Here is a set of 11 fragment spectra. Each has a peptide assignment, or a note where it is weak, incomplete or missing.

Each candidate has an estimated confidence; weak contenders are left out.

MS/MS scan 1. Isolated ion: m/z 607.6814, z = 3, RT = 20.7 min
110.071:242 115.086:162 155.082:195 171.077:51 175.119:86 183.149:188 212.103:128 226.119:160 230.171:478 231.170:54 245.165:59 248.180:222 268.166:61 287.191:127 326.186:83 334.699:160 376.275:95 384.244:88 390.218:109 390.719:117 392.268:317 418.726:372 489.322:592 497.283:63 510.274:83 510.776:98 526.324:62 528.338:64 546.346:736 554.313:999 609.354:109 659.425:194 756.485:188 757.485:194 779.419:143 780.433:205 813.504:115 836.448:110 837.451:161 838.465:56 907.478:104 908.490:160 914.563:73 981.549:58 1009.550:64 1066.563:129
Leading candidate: [+229.1629]-GPP[+15.9949]GPQGATGPLGP[+15.9949]K[+229.1629] (75%)
Annotation:
155.08,int GP
171.08,int P[+15.9949]G
226.12,int PQ
230.17,whole tag
245.17,y2 2+
268.17,int GPL
287.19,b1
376.28,y1
384.24,b2
489.32,y2
497.28,b3
546.35,y3
554.31,b4
659.43,y4
756.49,y5
779.42,b6
813.50,y6
836.45,b7
907.48,b8
914.56,y7

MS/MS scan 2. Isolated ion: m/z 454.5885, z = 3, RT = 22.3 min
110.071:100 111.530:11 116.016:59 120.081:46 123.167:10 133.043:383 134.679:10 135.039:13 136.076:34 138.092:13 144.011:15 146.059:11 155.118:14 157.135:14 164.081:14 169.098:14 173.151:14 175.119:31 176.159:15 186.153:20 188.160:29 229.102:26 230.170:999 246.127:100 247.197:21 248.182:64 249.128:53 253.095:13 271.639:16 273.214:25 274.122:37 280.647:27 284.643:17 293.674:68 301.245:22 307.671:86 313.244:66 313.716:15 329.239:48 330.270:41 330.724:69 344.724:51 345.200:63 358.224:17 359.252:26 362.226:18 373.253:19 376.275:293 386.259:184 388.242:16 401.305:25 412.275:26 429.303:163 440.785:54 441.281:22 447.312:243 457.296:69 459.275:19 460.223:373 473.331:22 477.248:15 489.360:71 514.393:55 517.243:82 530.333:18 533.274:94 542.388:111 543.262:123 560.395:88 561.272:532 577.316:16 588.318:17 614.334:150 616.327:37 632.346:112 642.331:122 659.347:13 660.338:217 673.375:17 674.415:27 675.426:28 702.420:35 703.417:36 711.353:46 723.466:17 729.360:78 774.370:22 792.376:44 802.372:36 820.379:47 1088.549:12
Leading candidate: no peptide assigned

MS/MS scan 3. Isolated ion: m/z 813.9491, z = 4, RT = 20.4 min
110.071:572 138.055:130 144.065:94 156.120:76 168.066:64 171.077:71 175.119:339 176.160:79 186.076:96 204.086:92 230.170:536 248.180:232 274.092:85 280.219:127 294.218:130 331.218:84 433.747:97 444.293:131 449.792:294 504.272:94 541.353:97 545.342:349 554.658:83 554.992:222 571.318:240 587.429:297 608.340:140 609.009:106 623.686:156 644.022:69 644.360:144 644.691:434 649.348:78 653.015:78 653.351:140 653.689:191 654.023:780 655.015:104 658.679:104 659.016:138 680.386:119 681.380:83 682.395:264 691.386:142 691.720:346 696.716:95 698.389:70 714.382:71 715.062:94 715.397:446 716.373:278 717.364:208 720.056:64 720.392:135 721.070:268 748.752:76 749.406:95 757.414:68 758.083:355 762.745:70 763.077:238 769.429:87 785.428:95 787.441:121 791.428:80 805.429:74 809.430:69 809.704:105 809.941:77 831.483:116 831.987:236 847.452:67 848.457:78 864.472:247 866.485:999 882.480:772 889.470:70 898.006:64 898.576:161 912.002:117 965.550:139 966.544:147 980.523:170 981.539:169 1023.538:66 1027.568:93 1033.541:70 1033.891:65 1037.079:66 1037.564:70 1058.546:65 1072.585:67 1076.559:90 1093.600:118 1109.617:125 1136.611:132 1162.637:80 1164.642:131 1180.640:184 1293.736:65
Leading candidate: [+229.1629]-K[+229.1629]PVDEYK[+229.1629]DC[+57.0215]HLAQVP[+15.9949]SHTVVAR (40%); else [+229.1629]-K[+229.1629]PVDEYK[+229.1629]DC[+57.0215]HLAQVPSH[+15.9949]TVVAR (25%)
Annotation for the leading candidate:
110.07,immonium H
175.12,y1
230.17,whole tag
294.22,b1 2+
444.29,y4
449.79,b4 2+
545.34,y5
554.99,b8 3+
587.43,b1
608.34,b9 3+
654.02,b10 3+
682.40,y6
691.72,b11 3+
715.40,b12 3+
758.08,b13 3+
769.43,y7
809.70,precursor-NH3 4+
831.99,b8 2+
864.47,y8-H2O
882.48,y8
889.47,y21 3+
898.58,b4
912.00,b9 2+
980.52,b10 2+
981.54,y9
1023.54,y16-NH3 2+
1037.08,b11 2+
1072.59,b12 2+
1109.62,y10
1136.61,b13 2+
1162.64,y11-H2O
1180.64,y11
1293.74,y12

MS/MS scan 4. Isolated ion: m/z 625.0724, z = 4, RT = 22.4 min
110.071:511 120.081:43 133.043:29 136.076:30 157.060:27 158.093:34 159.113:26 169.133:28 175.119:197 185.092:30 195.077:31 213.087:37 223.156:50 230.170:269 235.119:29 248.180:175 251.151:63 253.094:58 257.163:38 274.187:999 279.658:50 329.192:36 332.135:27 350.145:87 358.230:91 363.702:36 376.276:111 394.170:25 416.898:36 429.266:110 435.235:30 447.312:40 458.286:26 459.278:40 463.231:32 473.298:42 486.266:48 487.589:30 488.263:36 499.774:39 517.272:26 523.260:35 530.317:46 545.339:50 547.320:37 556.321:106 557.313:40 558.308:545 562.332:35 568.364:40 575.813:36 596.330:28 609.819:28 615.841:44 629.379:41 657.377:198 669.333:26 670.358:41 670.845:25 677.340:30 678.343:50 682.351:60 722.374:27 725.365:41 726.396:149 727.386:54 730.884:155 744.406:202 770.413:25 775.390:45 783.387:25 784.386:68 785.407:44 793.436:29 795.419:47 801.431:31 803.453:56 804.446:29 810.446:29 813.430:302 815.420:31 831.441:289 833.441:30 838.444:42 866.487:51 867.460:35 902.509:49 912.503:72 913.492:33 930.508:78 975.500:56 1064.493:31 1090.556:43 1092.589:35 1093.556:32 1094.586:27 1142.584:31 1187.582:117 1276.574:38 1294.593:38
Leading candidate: [+229.1629]-QAEVSSVPDH[+15.9949]LTSC[+57.0215]VRPDVR (30%); else [+229.1629]-QAEVSSVPDHLTSC[+57.0215]VRP[+15.9949]DVR (15%); else [+229.1629]-QAEVSSVP[+15.9949]DHLTSC[+57.0215]VRPDVR (5%)
Annotation for the leading candidate:
110.07,immonium H
133.04,immonium C(cam)
158.09,y1-NH3
175.12,y1
185.09,int PD-CO
213.09,int PD
230.17,whole tag
257.16,y2-NH3
274.19,y2
358.23,b1
429.27,b2
486.27,y4
523.26,y13 3+
530.32,a3
558.31,b3
629.38,a4
657.38,b4
678.34,y11 2+
726.40,b5-H2O
727.39,b5-NH3
744.41,b5
784.39,y13 2+
813.43,b6-H2O
831.44,b6
902.51,a7
912.50,b7-H2O
930.51,b7
1142.58,b9

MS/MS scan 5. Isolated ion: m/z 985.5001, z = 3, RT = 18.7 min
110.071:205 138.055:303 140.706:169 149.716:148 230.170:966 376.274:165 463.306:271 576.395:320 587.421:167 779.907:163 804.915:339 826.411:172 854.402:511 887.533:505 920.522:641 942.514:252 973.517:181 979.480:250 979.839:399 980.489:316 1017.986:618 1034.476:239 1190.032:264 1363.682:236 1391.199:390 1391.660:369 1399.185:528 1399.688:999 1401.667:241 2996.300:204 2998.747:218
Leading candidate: [+229.1629]-K[+229.1629]ANDESNEHSDVIDSQELSK[+229.1629], carrying a sodium ion in place of a proton (+21.982 Da) at an undetermined site (40%)
Annotation:
110.07,immonium H
230.17,whole tag
376.27,y1
463.31,y2
576.40,y3
587.42,b1
804.92,y12 2+
854.40,b11 2+
887.53,b4
920.52,y6
979.48,precursor-H2O 3+
979.84,precursor-NH3 3+
1017.99,b14 2+
1034.48,y16 2+

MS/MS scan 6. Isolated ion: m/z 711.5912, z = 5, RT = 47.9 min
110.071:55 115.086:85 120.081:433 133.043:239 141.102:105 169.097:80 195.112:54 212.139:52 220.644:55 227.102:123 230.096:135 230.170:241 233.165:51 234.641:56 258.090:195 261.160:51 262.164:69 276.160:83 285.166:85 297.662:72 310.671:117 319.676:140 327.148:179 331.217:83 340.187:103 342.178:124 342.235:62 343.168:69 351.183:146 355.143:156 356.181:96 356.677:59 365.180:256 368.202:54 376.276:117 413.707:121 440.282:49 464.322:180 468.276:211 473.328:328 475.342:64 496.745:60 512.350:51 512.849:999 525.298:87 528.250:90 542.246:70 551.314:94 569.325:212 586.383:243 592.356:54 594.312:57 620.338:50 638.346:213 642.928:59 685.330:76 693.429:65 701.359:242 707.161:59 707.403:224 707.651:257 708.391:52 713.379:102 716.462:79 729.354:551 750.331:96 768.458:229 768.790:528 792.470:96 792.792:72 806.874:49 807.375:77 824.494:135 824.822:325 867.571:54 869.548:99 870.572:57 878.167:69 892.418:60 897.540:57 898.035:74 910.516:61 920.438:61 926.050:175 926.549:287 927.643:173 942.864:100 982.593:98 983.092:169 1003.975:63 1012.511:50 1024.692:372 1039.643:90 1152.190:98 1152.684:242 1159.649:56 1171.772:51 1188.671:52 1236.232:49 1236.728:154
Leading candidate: [+229.1629]-THTC[+57.0215]PPC[+57.0215]PAPELLGGPSVFLFPPK[+229.1629]PK[+229.1629] and a sodium ion in place of a proton (+21.982 Da), position not fixed by the fragments (90%)
Annotation:
110.07,immonium H
120.08,immonium F
133.04,immonium C(cam)
141.10,int PA-CO
169.10,int PA
195.11,int PP
230.10,int C[+57.0215]P-CO
230.17,whole tag
233.17,int FL-CO
234.64,b2 2+
258.09,int C[+57.0215]P
261.16,int FL
276.16,b3-H2O 2+
285.17,b3 2+
331.22,b1
342.18,int FPP
342.24,y5 3+
355.14,int C[+57.0215]PP
365.18,b4 2+
376.28,y1
413.71,b5 2+
440.28,a2
464.32,y4 2+
468.28,b2
473.33,y2
512.85,y5 2+
542.25,b7 2+
551.31,b3-H2O
569.33,b3
586.38,y6 2+
642.93,y7 2+
701.36,a4
716.46,y8 2+
729.35,b4
750.33,b11 2+
768.46,y17 3+
768.79,y17 3+ isotope
806.87,b12 2+
807.38,b12 2+ isotope
824.49,y19 3+
824.82,y19 3+ isotope
920.44,b15 2+
927.64,y4
1024.69,y5
1152.19,y17 2+
1152.68,y17 2+ isotope
1236.23,y19 2+

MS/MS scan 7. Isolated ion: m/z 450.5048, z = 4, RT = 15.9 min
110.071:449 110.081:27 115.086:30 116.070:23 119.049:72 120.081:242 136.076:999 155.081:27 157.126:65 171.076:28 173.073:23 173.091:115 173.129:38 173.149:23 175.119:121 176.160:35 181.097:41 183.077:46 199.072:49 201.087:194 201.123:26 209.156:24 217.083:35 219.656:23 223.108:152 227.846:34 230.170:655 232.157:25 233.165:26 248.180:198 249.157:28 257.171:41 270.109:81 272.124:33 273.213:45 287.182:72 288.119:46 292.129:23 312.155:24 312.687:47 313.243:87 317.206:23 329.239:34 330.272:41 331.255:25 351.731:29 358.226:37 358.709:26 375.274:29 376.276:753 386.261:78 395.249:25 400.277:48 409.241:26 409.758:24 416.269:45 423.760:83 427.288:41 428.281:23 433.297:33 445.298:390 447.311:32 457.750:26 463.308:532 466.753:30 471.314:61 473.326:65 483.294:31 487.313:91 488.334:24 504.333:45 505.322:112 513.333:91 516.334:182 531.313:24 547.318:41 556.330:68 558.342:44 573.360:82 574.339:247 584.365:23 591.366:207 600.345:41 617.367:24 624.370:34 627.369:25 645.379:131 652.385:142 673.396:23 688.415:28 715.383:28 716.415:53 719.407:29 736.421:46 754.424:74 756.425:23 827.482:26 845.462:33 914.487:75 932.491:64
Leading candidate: SK[+229.1629]AEAESLYQSK[+229.1629] (99%)
Annotation:
136.08,immonium Y
173.09,int AE-CO
173.13,int SL-CO
183.08,int AE-H2O
199.07,int ES-H2O
201.09,int AE
201.12,int SL
217.08,int ES
230.17,whole tag
232.16,y2 2+
270.11,int AES-H2O
272.12,int AEA
287.18,y3-H2O 2+
288.12,int AES
292.13,int YQ
358.71,b5 2+
376.28,y1
427.29,b2-H2O
445.30,b2
457.75,b7-H2O 2+
463.31,y2
466.75,b7 2+
488.33,a3
516.33,b3
558.34,int K[+229.1629]AE
573.36,y3-H2O
574.34,y3-NH3
591.37,y3
627.37,b4-H2O
645.38,b4
688.42,a5
716.42,b5
736.42,y4-H2O
754.42,y4
845.46,b6
914.49,b7-H2O
932.49,b7

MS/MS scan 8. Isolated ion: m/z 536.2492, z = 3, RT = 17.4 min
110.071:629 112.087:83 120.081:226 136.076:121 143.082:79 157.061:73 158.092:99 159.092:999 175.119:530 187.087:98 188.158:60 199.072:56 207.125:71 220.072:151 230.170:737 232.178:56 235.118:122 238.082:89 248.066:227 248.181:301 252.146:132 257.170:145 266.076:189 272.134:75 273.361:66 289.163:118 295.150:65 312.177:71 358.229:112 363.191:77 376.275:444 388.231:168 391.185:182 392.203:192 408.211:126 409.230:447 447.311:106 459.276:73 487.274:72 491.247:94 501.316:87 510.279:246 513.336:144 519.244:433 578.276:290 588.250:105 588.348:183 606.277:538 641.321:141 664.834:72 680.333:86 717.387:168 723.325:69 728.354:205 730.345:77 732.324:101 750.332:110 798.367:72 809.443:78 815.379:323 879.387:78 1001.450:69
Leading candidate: [+229.1629]-C[+57.0215]Q[+0.9840]SWSSMTPHR (99%)
Annotation:
110.07,immonium H
112.09,immonium R-NH3
158.09,y1-NH3
159.09,immonium W
175.12,y1
207.13,int PH-CO
230.17,whole tag
235.12,int PH
295.15,y2-NH3
312.18,y2
392.20,y3-NH3
409.23,y3
491.25,a2
510.28,y4
519.24,b2
578.28,a3
606.28,b3
641.32,y5
728.35,y6
798.37,y7-NH3
815.38,y7
879.39,b5

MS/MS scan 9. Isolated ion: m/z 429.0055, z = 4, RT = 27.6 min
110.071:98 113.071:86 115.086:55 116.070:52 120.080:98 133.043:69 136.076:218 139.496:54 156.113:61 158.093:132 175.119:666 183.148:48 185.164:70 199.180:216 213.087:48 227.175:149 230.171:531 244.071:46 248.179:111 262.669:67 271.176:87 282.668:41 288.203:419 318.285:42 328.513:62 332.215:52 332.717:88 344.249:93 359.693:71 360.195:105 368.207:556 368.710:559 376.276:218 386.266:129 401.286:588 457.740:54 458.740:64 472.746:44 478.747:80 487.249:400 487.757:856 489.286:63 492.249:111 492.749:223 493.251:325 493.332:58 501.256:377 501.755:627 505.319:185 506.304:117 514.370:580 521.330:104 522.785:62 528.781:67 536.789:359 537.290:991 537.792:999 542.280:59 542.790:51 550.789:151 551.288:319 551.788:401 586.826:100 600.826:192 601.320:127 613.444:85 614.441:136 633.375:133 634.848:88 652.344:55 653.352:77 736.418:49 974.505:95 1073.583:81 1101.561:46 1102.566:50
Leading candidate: [+229.1629]-RHP[+15.9949]DYSVVLLLR (45%)
Annotation:
110.07,immonium H
136.08,immonium Y
158.09,y1-NH3
175.12,y1
230.17,whole tag
271.18,y2-NH3
288.20,y2
386.27,b1
401.29,y3
457.74,b5 2+
492.25,b6-H2O 2+
492.75,b6-NH3 2+
501.26,b6 2+
505.32,b2-H2O
506.30,b2-NH3
514.37,y4
542.28,b7-NH3 2+
550.79,b7 2+
586.83,y10-H2O 2+
613.44,y5

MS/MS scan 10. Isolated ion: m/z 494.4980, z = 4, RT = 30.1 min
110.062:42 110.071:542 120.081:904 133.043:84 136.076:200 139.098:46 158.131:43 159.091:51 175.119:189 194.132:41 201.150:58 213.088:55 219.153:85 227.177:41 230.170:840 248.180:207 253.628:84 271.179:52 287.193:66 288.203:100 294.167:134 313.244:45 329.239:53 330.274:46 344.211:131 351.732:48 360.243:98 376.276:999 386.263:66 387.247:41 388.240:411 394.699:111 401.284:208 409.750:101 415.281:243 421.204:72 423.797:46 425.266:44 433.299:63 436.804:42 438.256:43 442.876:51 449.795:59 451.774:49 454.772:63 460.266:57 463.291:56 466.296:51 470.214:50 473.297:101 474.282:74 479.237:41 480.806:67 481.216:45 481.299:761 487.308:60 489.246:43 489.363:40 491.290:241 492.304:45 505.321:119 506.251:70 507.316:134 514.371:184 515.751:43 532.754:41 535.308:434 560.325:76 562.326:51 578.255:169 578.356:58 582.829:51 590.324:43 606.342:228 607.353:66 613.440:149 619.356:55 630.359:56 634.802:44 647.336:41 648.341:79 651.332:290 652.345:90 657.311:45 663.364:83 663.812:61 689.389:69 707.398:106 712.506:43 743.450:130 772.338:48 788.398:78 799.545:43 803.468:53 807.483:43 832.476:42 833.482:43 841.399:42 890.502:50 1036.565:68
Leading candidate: no confident match

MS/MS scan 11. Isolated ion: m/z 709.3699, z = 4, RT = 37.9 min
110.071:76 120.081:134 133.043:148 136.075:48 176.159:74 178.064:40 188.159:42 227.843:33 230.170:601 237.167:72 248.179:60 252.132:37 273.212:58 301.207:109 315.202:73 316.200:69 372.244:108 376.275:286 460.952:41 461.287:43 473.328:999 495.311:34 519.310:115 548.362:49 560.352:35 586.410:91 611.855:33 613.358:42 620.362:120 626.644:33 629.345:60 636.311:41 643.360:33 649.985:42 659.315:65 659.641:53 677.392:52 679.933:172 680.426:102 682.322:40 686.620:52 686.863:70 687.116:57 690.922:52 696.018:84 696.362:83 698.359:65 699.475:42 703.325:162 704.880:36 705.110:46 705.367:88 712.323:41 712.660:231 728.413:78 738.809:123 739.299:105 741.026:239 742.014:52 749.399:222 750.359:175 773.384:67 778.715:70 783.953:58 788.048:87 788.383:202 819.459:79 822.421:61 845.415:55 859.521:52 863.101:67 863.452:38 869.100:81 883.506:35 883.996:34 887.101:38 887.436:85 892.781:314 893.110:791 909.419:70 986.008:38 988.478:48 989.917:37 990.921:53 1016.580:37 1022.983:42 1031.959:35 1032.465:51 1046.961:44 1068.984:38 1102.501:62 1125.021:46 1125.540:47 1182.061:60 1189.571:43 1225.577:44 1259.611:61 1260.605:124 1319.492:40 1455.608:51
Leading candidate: [+229.1629]-AAFTEC[+57.0215]C[+57.0215]QAADK[+229.1629]AAC[+57.0215]LLPK[+229.1629] and a sodium ion in place of a proton (+21.982 Da), position not fixed by the fragments (90%)
Annotation:
120.08,immonium F
133.04,immonium C(cam)
230.17,whole tag
237.17,y2 2+
273.21,a1
301.21,b1
372.24,b2
376.28,y1
473.33,y2
519.31,b3
586.41,y3
620.36,b4
679.93,y8 2+
696.02,y14 3+
705.11,precursor-NH3 4+
705.37,precursor-NH3 4+ isotope
749.40,b5
783.95,y10 2+
819.46,y11 2+
845.42,y18 3+
859.52,y5
883.51,y12 2+
909.42,b6
988.48,b14 2+
1125.02,b16 2+

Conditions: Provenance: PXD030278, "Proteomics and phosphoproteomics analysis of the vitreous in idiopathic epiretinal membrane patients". Species sampled: Homo sapiens. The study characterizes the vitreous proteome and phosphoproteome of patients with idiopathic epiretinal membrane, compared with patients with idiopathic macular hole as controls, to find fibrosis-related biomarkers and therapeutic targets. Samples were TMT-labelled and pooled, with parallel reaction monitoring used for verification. Sample conditions: material: vitreous humor. Digestion was done with trypsin. For these measurements the instrument was Orbitrap Exploris 480 and fragmentation was done by HCD.